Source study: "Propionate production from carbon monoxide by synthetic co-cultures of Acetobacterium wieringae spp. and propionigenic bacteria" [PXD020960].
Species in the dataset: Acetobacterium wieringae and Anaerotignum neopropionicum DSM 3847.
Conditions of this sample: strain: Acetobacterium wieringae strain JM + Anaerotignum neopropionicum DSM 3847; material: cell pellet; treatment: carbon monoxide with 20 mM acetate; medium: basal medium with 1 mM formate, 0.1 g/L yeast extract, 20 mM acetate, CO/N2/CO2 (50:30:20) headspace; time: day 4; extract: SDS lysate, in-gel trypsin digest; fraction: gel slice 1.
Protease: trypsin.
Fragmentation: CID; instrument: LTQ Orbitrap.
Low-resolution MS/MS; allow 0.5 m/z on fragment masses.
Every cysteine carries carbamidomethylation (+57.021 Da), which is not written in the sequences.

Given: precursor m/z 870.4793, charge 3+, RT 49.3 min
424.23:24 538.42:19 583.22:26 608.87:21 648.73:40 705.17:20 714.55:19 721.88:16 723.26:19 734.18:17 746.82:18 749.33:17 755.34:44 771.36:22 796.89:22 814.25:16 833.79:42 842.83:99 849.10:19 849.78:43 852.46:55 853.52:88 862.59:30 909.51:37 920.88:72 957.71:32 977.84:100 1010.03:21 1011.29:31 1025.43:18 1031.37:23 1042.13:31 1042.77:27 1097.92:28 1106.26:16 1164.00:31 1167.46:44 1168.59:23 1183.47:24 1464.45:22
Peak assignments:
| m/z | ion |
|---|---|
| 771.36 | y7 |
| 957.71 | y9 +AD |
| 842.83 | y15²⁺ |
| 920.88 | y17²⁺ +GV |
| 977.84 | y18²⁺ +N |
| 1042.13 | y19²⁺ +E |
| 1106.26 | y20²⁺ +Q |
| 1164.00 | y21²⁺ +D |
| 862.59 | b16²⁺ |
| 853.52 | b16-H2O²⁺ |
| 648.73 | y12²⁺ or b12-H2O²⁺ |
| 721.88 | b13²⁺ or y13²⁺ |
| 1025.43 | b19-NH3²⁺ or b19-H2O²⁺ |
| 1167.46 | y11 or b11 |
Matches:
- GLLDQENGVQLM(+15.99)KPIADLDALLAR (prob. 0.90)
Modified residues: oxidation on M12 | Formula: C113H193N31O37S | Calculated mass: 2608.3894 Da | Intensity explained: 49% | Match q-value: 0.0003 | Precursor neutral mass: 2608.416 Da